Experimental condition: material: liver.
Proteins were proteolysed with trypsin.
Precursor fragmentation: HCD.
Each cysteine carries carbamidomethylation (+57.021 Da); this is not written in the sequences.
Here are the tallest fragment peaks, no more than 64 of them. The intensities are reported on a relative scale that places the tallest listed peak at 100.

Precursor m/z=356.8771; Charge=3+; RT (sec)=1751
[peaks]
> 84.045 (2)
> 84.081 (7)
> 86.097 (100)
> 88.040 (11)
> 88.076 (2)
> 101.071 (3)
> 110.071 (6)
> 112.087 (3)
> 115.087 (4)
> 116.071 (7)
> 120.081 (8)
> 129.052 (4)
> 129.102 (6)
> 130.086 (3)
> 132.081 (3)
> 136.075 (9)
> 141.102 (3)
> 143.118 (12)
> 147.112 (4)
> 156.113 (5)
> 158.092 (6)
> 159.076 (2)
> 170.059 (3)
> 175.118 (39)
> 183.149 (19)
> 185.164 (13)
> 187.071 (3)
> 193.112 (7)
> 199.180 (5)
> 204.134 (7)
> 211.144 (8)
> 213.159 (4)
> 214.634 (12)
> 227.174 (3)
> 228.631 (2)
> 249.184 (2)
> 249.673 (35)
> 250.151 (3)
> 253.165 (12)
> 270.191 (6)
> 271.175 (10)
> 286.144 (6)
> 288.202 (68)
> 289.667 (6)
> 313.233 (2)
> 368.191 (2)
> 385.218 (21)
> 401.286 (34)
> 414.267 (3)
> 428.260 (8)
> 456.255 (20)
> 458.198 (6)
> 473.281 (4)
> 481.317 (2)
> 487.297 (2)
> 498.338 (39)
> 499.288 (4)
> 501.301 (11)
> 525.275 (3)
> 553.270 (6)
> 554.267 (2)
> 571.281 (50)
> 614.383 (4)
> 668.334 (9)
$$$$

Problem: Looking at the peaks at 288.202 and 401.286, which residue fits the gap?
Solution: The observed gap, 113.084, agrees with the residue mass of leucine or isoleucine (L/I), 113.084.

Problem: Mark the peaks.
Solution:
175.12	y1
288.20	y2
401.29	y3
498.34	y4
249.67	y4²⁺
270.19	b2
385.22	b3
193.11	b3²⁺
456.26	b4
228.63	b4²⁺
571.28	b5
286.14	b5²⁺
668.33	b6
158.09	y1-NH3
271.18	y2-NH3
481.32	y4-NH3
253.17	b2-NH3
368.19	b3-NH3
553.27	b5-H2O
428.26	a4
159.08	internal DA-CO
183.15	internal PI-CO
187.07	internal DA
199.18	internal IL-CO
211.14	internal PI
227.17	internal IL
458.20	internal RDAD
86.10	imm(L/I)
88.04	imm(D)
112.09	imm(R-NH3)

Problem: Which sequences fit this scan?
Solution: LRDADPILR
Est. probability: 0.99

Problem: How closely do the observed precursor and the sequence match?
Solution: With a calculated m/z of 356.8769, the error comes to +0.7 ppm.

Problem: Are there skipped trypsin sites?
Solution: 1; cleavage was missed after R2.

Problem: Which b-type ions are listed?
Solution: b2, b3, b4, b5 and b6.

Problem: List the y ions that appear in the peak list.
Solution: y1, y2, y3 and y4.